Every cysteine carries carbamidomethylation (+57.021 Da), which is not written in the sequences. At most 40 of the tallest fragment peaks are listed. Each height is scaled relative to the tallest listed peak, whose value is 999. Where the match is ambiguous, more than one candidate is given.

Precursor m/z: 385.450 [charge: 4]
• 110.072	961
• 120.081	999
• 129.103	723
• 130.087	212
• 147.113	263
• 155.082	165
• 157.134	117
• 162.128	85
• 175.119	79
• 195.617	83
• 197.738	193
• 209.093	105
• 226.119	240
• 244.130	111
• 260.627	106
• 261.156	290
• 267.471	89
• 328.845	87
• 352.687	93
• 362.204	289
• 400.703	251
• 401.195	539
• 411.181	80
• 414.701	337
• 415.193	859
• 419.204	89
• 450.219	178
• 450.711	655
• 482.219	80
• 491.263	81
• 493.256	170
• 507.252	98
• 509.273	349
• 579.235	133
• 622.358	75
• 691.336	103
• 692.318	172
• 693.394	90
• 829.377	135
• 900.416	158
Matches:
1) QAVHCIHAIFTNK, 90%
Formula: C68H107N21O18S | Backbone bonds with an ion: 6 of 12 | Protein match: Sister chromatid cohesion protein PDS5 homolog A (PDS5A, Q29RF7) | Residues: 738-750 | Organism: Homo sapiens | Residues whose order the peaks leave open: Q1-H7
Labelled peaks:
• 110.072	961 H immonium
• 120.081	999 F immonium
• 129.103	723 y(1)-H2O
• 130.087	212 y(1)-NH3
• 147.113	263 y(1)
• 155.082	165 ?
• 157.134	117 ?
• 162.128	85 ?
• 175.119	79 ?
• 195.617	83 ?
• 197.738	193 ?
• 209.093	105 ?
• 226.119	240 ?
• 244.130	111 y(2)-NH3
• 260.627	106 ?
• 261.156	290 y(2)
• 267.471	89 ?
• 328.845	87 ?
• 352.687	93 ?
• 362.204	289 y(3)
• 400.703	251 ?
• 401.195	539 ?
• 411.181	80 HCI internal
• 414.701	337 b(7)-H2O^2+
• 415.193	859 b(7)-NH3^2+
• 419.204	89 b(4)-NH3
• 450.219	178 b(8)-H2O^2+
• 450.711	655 b(8)-NH3^2+
• 482.219	80 CIHA internal
• 491.263	81 y(4)-H2O
• 493.256	170 ?
• 507.252	98 b(9)-NH3^2+
• 509.273	349 y(4)
• 579.235	133 b(5)-NH3
• 622.358	75 y(5)
• 691.336	103 b(6)-H2O
• 692.318	172 b(6)-NH3
• 693.394	90 y(6)
• 829.377	135 b(7)-NH3
• 900.416	158 b(8)-NH3

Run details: The biological source of the sample is Homo sapiens. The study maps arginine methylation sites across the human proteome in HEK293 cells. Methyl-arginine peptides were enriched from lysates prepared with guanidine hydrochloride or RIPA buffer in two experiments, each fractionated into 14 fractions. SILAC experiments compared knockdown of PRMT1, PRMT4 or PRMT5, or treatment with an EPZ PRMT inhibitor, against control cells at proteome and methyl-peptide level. Recorded for this sample: strain: HEK293; material: cells; fraction: 07. Protease: trypsin. Fragmentation used: HCD.